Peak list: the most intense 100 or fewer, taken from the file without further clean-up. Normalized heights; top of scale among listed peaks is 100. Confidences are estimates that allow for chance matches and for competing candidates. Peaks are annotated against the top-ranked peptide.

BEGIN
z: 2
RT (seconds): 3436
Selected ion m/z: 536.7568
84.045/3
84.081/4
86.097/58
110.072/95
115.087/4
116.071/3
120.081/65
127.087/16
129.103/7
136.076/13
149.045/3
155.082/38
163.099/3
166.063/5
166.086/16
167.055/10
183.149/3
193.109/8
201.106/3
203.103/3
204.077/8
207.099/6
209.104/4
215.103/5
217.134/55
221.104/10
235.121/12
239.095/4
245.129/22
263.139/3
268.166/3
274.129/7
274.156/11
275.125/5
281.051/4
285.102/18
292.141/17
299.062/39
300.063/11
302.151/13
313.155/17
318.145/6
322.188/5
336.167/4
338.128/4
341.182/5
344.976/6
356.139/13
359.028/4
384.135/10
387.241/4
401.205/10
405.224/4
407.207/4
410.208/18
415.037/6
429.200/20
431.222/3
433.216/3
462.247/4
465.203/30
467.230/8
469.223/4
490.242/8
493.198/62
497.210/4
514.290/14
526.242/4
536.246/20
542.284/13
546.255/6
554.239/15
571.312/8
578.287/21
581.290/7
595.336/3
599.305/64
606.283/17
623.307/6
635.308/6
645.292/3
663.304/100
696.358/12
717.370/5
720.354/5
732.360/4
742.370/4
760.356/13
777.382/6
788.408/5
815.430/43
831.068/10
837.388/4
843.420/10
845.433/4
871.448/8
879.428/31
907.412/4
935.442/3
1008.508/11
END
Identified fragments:
y1 +F 166.086
y2 +F 313.155
y3 +P 410.208
y4 +G 467.230
y6 +HL 717.370
y7 +A 788.408
y8 +M[Oxidation] 935.442
b2 +HM[Oxidation] 285.102
b3 +A 356.139
b4 +H 493.198
b5 +L 606.283
b6 +G 663.304
b7 +P 760.356
y8-CH4SO 871.448
b2-CH4SO 221.104
b3-CH4SO 292.141
b3-H2O 338.128
b4-CH4SO 429.200
b5-CH4SO 542.284
b6-CH4SO 599.305
b6-H2O 645.292
b7-CH4SO 696.358
a4 465.203
a5 578.287
a6 635.308
a7 732.360
internal-LGP 268.166
internal-GPF 302.151
internal-AHL 322.188
internal-HLGP 405.224
internal-M[Oxidation]AHL 469.223
imm. L/I 86.097
imm. H 110.072
imm. F 120.081
Peptide matches:
1. HM[Oxidation]AHLGPFF, high, 99%
Calculated mass: 1071.4960 Da | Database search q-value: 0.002 | Protein's organism: Homo sapiens | Neutral mass: 1071.499 Da

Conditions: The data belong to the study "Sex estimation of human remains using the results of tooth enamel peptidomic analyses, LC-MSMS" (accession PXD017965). The sample originates from Homo sapiens. The sample: material: tooth enamel (archaeological remains). A protease was not used on the sample before the peptides were measured. Instrument used: Q Exactive.